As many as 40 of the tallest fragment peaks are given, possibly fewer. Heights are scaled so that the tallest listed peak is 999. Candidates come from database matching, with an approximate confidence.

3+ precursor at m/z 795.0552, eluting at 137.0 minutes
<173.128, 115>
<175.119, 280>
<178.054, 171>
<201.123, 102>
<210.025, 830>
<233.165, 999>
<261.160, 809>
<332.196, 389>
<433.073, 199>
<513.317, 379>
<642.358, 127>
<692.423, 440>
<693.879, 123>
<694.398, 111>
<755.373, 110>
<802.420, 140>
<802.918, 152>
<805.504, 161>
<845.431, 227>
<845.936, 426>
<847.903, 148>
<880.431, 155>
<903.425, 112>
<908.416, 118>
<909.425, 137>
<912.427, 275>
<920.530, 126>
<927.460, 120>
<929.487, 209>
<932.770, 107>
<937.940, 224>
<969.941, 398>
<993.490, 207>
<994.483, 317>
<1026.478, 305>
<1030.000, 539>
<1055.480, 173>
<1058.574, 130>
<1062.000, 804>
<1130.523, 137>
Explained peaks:
175.119	y1
513.317	y4
642.358	y5
993.490	y8
847.903	y14++
912.427	y15++
969.941	y16++
1026.478	y17++
1062.000	y18++
261.160	b2
332.196	b3
929.487	y8-CH4SO
880.431	y15-CH4SO++
903.425	y15-H2O++
937.940	y16-CH4SO++
994.483	y17-CH4SO++
1030.000	y18-CH4SO++
233.165	a2
Likeliest peptide: FLALDEADRMLDM(+15.99)GFEPQIR 90%
Calculated monoisotopic mass: 2382.1348 Da | Error: +3.8 ppm | Bonds covered: 9 of 19 | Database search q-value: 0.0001 | Precursor neutral mass: 2382.144 Da | Order not fixed by the main ion series: F1-L2, A7-D12, M13-F15, P17-I19

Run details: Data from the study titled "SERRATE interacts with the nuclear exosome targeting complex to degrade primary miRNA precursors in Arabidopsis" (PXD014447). Organism: Arabidopsis thaliana. Enzyme: trypsin. The mass spectrometer was Q Exactive.